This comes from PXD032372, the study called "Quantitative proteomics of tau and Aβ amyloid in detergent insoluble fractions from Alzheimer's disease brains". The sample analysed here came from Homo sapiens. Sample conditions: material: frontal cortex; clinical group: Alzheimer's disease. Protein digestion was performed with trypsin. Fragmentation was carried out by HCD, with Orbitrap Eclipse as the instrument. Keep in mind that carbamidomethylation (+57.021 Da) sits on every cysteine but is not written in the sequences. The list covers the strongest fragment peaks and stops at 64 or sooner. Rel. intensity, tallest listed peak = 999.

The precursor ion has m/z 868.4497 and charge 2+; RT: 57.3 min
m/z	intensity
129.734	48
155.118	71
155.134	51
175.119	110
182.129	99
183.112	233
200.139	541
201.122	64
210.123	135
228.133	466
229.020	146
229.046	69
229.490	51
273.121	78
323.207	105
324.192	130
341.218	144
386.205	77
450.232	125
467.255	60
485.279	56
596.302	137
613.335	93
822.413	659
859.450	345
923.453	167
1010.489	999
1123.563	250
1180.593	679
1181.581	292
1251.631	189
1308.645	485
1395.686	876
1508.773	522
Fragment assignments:
175.119 y1 +R
822.413 y7
923.453 y8 +T
1010.489 y9 +S
1123.563 y10 +I
1180.593 y11 +G
1251.631 y12 +A
1308.645 y13 +G
1395.686 y14 +S
1508.773 y15 +I
228.133 b2 +QV
341.218 b3 +I
485.279 b5 +SG
613.335 b7 +AG
210.123 b2-18
323.207 b3-18
324.192 b3-17
467.255 b5-18
596.302 b7-17
200.139 a2
859.450 precursor-18^2
183.112 internal-IS-18
201.122 internal-IS
273.121 internal-SGAG
Proposed peptide: QVISGAGISTPQYSTAR, 0.99
Modifications: none
Error: -3.0 ppm
Source protein: Protein piccolo (PCLO, Q9Y6V0)
Location: 3051-3067
Precursor neutral mass: 1734.885 Da
Residues the ladder does not order: Q1-V2, P11-A16